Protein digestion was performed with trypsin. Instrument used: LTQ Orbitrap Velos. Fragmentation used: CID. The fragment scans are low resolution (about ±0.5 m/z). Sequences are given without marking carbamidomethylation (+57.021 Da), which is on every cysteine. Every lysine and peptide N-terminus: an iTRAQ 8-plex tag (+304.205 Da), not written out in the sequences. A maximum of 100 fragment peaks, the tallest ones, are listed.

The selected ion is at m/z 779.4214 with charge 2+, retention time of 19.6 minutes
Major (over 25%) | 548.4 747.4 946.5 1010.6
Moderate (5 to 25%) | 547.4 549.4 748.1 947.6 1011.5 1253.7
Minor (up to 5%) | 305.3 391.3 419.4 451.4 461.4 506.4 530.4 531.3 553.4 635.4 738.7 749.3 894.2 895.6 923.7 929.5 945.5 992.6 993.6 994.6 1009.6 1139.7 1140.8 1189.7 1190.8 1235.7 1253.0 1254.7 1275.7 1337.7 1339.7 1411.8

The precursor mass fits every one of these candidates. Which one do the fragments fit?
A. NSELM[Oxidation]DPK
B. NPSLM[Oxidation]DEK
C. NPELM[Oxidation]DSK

Option A. Count the b and y ions that match: 10 for A, 3 for B and 3 for C.

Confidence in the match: 99%
Marked peaks: {"a1": 391.3, "b1": 419.4, "y1": 451.4, "y2-H2O": 530.4, "y2": 548.4, "y2+i": 549.4, "b3": 635.4, "b5": 895.6, "b6-H2O": 992.6, "b6-NH3": 993.6, "b6-NH3+i": 994.6, "b6": 1010.6, "b6+i": 1011.5}